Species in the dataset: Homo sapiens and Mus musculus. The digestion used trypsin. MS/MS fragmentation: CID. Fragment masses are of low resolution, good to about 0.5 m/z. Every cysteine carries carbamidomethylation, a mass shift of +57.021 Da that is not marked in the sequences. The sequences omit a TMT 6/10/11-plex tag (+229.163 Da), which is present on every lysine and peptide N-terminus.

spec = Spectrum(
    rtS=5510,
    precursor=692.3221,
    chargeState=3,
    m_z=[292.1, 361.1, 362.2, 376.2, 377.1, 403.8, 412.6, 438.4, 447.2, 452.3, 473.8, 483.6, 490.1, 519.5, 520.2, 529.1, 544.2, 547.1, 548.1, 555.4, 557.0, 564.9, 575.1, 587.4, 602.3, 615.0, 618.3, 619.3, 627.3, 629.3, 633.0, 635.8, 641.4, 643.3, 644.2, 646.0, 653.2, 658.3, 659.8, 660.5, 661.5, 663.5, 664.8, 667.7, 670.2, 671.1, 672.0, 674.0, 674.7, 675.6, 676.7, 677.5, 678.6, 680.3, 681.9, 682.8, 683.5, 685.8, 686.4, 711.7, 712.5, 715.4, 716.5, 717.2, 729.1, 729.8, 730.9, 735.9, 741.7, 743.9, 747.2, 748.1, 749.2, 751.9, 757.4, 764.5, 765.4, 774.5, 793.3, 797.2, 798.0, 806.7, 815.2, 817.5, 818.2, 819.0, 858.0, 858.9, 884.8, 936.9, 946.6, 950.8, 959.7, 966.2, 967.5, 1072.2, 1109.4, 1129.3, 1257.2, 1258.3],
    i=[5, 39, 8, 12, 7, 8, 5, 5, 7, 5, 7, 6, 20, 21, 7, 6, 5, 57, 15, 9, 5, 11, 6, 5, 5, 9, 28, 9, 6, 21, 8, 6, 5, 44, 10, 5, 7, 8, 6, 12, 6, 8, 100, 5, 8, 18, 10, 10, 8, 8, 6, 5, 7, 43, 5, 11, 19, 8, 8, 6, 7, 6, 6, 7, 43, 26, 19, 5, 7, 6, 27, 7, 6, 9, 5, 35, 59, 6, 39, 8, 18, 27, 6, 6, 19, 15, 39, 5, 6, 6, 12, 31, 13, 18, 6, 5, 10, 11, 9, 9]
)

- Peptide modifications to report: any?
  No modifications to list.

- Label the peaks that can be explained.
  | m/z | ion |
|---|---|
| 361.1 | y2 |
| 362.2 | y2+i |
| 473.8 | y8(2+) |
| 490.1 | y3 |
| 544.2 | b4 |
| 547.1 | y4 |
| 548.1 | y4+i |
| 555.4 | y9(2+) |
| 618.3 | y5 |
| 619.3 | y5+i |
| 629.3 | b9(2+) |
| 643.3 | b5 |
| 644.2 | b5+i |
| 664.8 | b10(2+) |
| 729.1 | b11(2+) |
| 747.2 | y6 |
| 748.1 | y6+i |
| 764.5 | b12(2+) |
| 793.3 | b13(2+) |
| 818.2 | y7 |
| 858.0 | b14(2+) |
| 950.8 | b15(2+) |
| 966.2 | b7 |
| 1109.4 | y9 |
| 1129.3 | b8 |

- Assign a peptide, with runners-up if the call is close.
  GDAAVYCYQAEAGEWR
Conf.: 99%

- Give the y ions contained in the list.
  y2, y3, y4, y5, y6, y7, y8 and y9.

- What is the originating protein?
  Kelch repeat and BTB domain-containing protein 11 (Kbtbd11, Q8BNW9, Mus musculus), residues 329 to 344.

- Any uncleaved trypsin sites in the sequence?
  Missed cleavages: none.